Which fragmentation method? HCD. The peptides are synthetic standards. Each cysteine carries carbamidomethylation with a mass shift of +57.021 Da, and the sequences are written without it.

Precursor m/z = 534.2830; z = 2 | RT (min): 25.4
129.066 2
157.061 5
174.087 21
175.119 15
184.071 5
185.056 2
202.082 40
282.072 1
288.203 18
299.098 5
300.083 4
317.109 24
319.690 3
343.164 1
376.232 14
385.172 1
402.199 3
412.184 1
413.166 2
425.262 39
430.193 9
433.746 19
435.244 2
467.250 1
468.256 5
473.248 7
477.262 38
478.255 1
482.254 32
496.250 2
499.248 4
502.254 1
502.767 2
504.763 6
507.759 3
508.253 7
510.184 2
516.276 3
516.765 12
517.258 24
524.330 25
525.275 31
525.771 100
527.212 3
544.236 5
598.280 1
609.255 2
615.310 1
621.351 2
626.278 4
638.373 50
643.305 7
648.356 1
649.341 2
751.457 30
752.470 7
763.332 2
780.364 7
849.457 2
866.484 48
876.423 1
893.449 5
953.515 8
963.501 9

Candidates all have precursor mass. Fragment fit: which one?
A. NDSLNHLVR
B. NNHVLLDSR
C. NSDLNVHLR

C.

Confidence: almost certain
Fragment ions: 174.087 is a2, 175.119 is y1, 184.071 is b2-H2O, 185.056 is b2-NH3, 202.082 is b2, 288.203 is y2, 299.098 is b3-H2O, 300.083 is b3-NH3, 317.109 is b3, 319.690 is y5++, 343.164 is internal DLN, 376.232 is y6++, 402.199 is a4, 412.184 is b4-H2O, 413.166 is b4-NH3, 425.262 is y3, 430.193 is b4, 433.746 is y7++, 468.256 is y8-H2O++, 477.262 is y8++, 524.330 is y4, 525.275 is p-H2O++, 525.771 is p-NH3++, 527.212 is b5-NH3, 544.236 is b5, 615.310 is a6, 621.351 is y5-NH3, 626.278 is b6-NH3, 638.373 is y5, 643.305 is b6, 751.457 is y6, 763.332 is b7-NH3, 780.364 is b7, 849.457 is y7-NH3, 866.484 is y7, 876.423 is b8-NH3, 893.449 is b8, 953.515 is y8